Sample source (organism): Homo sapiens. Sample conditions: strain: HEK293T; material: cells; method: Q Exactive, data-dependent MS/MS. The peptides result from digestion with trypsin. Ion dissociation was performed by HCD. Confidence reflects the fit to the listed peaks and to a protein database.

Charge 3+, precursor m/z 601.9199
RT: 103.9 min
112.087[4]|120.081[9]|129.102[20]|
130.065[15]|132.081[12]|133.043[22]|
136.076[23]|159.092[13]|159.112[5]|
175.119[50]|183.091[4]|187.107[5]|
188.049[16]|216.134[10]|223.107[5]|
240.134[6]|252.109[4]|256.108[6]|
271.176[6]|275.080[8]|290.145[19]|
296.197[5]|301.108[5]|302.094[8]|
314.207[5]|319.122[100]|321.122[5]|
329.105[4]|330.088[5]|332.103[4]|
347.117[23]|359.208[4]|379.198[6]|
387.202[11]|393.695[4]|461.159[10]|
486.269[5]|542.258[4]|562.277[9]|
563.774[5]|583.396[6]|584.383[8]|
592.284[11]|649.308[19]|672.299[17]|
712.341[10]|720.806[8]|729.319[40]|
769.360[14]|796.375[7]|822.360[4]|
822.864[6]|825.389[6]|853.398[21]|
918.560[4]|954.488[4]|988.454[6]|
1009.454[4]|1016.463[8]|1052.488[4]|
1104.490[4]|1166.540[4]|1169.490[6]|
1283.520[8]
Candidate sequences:
#1 C[+57.0215]WNC[+57.0215]GGPWGPGREDR 0.99
Chemical formula: C75H106N26O23S2; Calculated monoisotopic mass: 1802.7366 Da; Explained intensity: 54%; Bonds covered: 8 of 14; Species: Homo sapiens
Interpreted peaks:
112.087  immonium R-NH3
133.043  a1
159.092  immonium W
175.119  y1
275.080  internal NC[+57.0215]
290.145  y2
319.122  a2
329.105  b2-H2O
332.103  internal NC[+57.0215]G
347.117  b2
393.695  y7^2+
461.159  b3
563.774  y10^2+
592.284  y11^2+
672.299  y12^2+
712.341  y6-NH3
720.806  y13-NH3^2+
729.319  y13^2+
769.360  y7-NH3
822.360  y14^2+
822.864  y14^2+ 13C
1052.488  y9-NH3
1166.540  y11-NH3